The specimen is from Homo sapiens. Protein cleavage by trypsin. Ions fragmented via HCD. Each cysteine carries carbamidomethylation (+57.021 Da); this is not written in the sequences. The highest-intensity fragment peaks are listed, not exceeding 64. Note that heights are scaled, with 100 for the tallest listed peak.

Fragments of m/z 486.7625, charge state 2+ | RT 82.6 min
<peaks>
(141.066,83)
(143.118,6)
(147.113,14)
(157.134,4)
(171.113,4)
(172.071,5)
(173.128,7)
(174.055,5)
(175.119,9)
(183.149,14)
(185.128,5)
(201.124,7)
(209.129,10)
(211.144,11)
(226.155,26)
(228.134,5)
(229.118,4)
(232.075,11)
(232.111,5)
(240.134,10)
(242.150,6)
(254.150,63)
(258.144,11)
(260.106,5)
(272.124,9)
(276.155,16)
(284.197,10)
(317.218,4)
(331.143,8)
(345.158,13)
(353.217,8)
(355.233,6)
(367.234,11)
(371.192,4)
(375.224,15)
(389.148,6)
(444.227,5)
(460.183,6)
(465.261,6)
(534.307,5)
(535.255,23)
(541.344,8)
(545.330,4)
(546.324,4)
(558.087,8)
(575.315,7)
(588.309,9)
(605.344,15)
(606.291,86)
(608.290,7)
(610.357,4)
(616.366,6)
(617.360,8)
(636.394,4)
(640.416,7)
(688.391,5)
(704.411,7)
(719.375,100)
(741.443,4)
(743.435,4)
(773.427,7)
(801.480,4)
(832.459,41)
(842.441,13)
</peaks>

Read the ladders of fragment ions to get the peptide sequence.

The 2+ precursor ion, m/z 486.7625, has neutral mass 971.510 Da.

The y-ion series, read from the C-terminus, with a start of 19.018 (water plus a proton):
y1 147.113: +128.095 = K
y2 276.155: +129.042 = E
y3 375.224: +99.069 = V
y4 535.255: +160.031 = C(+57.02)
y5 606.291: +71.036 = A
y6 719.375: +113.084 = L/I
y7 832.459: +113.084 = L/I
Remainder from the last y ion to MH+: 140.06 = P with the terminal +43.01

b ladder from the N-terminus, baseline proton = 1.007:
b1 141.066: +140.059 = P with the terminal +43.01
b2 254.150: +113.084 = L/I
b3 367.234: +113.084 = L/I

The matched peptide reads [Carbamyl]-PLIACVEK and has a calculated mass of 971.511 Da. The mass differences alone cannot distinguish L from I.

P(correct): 99%
Identified fragments:
141.07 → b(1)
147.11 → y(1)
157.13 → int. IA-CO
185.13 → int. IA
201.12 → int. VE-CO
226.16 → a(2)
229.12 → int. VE
232.08 → int. AC
232.11 → int. CV-CO
254.15 → b(2)
258.14 → y(2)-H2O
260.11 → int. CV
276.16 → y(2)
331.14 → int. ACV
345.16 → int. IAC
367.23 → b(3)
375.22 → y(3)
389.15 → int. CVE
444.23 → int. IACV
460.18 → int. ACVE
535.26 → y(4)
606.29 → y(5)
719.38 → y(6)
832.46 → y(7)